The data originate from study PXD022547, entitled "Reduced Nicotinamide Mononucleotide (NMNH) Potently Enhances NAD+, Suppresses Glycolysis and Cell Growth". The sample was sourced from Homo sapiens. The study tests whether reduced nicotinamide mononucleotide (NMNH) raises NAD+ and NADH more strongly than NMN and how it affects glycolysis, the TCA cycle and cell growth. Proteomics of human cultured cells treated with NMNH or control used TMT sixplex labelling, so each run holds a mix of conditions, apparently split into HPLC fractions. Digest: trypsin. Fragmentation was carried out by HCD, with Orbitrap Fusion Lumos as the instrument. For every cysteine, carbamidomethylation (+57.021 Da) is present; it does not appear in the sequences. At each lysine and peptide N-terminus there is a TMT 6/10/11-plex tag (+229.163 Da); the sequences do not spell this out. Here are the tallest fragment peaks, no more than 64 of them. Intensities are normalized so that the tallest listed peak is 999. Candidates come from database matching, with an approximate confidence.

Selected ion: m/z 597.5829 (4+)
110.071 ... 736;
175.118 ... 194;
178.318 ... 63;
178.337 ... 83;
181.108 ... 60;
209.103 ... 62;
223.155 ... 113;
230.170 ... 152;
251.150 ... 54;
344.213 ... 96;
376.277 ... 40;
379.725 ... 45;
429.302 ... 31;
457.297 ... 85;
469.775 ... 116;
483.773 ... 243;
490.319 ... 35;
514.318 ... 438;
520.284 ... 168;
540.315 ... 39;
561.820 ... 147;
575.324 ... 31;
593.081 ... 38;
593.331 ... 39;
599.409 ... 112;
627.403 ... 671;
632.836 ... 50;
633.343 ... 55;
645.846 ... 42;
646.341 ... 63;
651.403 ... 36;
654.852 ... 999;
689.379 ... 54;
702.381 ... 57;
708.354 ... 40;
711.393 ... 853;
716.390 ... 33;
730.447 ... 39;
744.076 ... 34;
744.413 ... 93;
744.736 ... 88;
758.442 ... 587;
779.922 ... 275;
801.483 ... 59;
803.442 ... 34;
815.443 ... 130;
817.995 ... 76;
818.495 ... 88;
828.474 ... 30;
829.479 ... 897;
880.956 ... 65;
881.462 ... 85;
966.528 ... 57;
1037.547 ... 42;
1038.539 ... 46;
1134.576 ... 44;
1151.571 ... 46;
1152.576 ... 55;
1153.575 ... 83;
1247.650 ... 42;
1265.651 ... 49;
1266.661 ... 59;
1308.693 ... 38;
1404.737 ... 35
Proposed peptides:
* NIGIMAHIDAGKTTTTER (confidence 99%)
Modified residues: only the fixed ones
Elemental formula: C96[13C]8H177N27[15N]2O32S
Error: -0.8 ppm
Intensity explained: 83%
Bonds covered: 11 of 17
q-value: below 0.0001
Protein's organism: Homo sapiens
Measured neutral mass: 2386.302 Da
Order not fixed by the main ion series: D9-A10, G11-K12, T13-E17
Fragment matches: 110.071 immonium H | 175.118 y(1) | 181.108 internal AH-CO | 209.103 internal AH | 223.155 internal HI-CO | 230.170 intact tag | 251.150 internal HI | 344.213 b(1) | 429.302 a(2) | 457.297 b(2) | 483.773 b(7)++ | 514.318 b(3) | 520.284 y(12)+++ | 540.315 b(8)++ | 561.820 y(8)++ | 593.081 precursor-H2O++++ | 593.331 precursor-NH3++++ | 599.409 a(4) | 627.403 b(4) | 633.343 b(10)++ | 645.846 y(10)-H2O++ | 646.341 y(10)-NH3++ | 654.852 y(10)++ | 702.381 y(11)-H2O++ | 708.354 y(6) | 711.393 y(11)++ | 730.447 a(5) | 758.442 b(5) | 779.922 y(12)++ | 801.483 a(6) | 815.443 y(13)++ | 829.479 b(6) | 880.956 y(14)++ | 881.462 y(14)++ M+1 | 1308.693 y(10)